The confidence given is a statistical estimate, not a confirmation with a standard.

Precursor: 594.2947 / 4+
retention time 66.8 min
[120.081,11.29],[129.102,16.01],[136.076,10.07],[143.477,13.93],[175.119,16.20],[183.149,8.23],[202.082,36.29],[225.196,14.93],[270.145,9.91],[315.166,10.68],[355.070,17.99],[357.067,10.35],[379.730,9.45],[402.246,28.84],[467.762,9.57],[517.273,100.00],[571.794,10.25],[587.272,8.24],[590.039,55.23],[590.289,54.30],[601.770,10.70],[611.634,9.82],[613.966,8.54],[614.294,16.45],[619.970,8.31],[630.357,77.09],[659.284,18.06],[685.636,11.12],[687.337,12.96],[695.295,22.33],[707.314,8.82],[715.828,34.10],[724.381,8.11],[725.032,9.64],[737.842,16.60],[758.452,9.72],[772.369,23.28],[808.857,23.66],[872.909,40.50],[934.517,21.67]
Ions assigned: 517.273 = y4; 630.357 = y5; 590.039 = p-NH3++++; 590.289 = p-NH3++++ isotope; 872.909 = b15++; 202.082 = b2; 402.246 = y3; 175.119 = y1; 687.337 = y17+++; 120.081 = immonium F; 315.166 = b3; 758.452 = y6; 725.032 = y18+++; 379.730 = y6++
Best match: SNILDSIC[Carbamidomethyl]FIMGINKLDNIR and a calcium ion in place of two protons (+37.947 Da), position not fixed by the fragments - 40%
Neutral mass: 2373.150 Da

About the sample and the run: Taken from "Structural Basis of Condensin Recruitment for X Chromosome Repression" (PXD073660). Sample source (organism): Caenorhabditis elegans. Recombinant proteins cross-linked with 0.5 mM BS3, cross-linked bands excised from SDS-PAGE, in-gel trypsin digest; Vanquish Neo with 50 cm µPAC Neo column, 60 min gradient; Orbitrap Ascend DDA, stepped HCD. Recorded for this sample: treatment: BS3 cross-linking; dose: 0.5 mM BS3; extract: in-gel trypsin digest of cross-linked bands. Digest: trypsin. The instrument was Orbitrap Ascend.